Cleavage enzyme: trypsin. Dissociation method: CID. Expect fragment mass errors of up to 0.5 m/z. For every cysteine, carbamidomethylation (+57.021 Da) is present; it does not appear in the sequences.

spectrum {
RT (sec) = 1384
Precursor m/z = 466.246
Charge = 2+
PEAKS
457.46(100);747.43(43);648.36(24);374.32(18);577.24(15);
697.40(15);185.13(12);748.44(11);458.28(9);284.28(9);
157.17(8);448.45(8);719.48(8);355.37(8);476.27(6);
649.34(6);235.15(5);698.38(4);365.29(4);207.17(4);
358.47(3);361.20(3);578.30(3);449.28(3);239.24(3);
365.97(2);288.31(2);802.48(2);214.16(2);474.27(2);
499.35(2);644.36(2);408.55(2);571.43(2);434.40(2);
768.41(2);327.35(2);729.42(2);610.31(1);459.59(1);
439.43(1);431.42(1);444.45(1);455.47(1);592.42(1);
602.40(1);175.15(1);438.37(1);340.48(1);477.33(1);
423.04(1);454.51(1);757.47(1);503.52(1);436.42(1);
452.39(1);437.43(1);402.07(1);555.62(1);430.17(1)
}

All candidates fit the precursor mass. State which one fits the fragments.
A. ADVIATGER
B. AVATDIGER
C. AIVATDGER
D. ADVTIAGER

AIVATDGER, labeled C.

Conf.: firm
Fragment ions:
157.17,a2 or y1-H2O
185.13,b2
284.28,b3
355.37,b4
361.20,y3
374.32,y7²⁺
457.46,precursor-H2O²⁺
476.27,y4
477.33,y4 M+1
577.24,y5
578.30,y5 M+1
648.36,y6
649.34,y6 M+1
747.43,y7
748.44,y7 M+1